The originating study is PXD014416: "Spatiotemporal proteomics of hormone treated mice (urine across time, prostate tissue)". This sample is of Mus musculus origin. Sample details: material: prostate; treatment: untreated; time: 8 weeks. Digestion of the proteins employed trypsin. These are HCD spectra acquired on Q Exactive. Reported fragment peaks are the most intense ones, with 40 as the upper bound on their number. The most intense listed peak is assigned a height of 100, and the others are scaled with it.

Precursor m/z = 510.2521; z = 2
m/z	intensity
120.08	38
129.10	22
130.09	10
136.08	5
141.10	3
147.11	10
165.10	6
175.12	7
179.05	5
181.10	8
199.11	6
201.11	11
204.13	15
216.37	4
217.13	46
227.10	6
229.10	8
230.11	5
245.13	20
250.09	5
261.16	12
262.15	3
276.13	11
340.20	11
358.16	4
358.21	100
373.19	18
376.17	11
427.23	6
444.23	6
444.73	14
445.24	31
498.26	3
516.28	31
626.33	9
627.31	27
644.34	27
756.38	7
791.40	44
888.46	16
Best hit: MPFQASPGGK (high)
Modified residues: none
Chemical formula: C45H70N12O13S
Matched intensity: 89%
Backbone bonds with an ion: 9 of 9
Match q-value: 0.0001
Source protein: Methyl-CpG-binding protein 2 (Mecp2, Q9Z2D6)
Residues: 224-233
Taxon: Mus musculus
Observed mass: 1018.490 Da
Order not fixed by the main ion series: none
Ions assigned: F immonium (120.08), y_1-H2O (129.10), y_1-NH3 (130.09), y_1 (147.11), a_2 (201.11), y_2 (204.13), internal PF-CO (217.13), b_2 (229.10), internal PF (245.13), y_3 (261.16), internal FQ (276.13), y_4-H2O (340.20), b_3-H2O (358.16), y_4 (358.21), internal PFQ (373.19), b_3 (376.17), y_5-H2O (427.23), internal PFQA (444.23), y_9++ (444.73), y_5 (445.24), y_6-H2O (498.26), y_6 (516.28), y_7-H2O (626.33), y_7-NH3 (627.31), y_7 (644.34), y_8 (791.40), y_9 (888.46)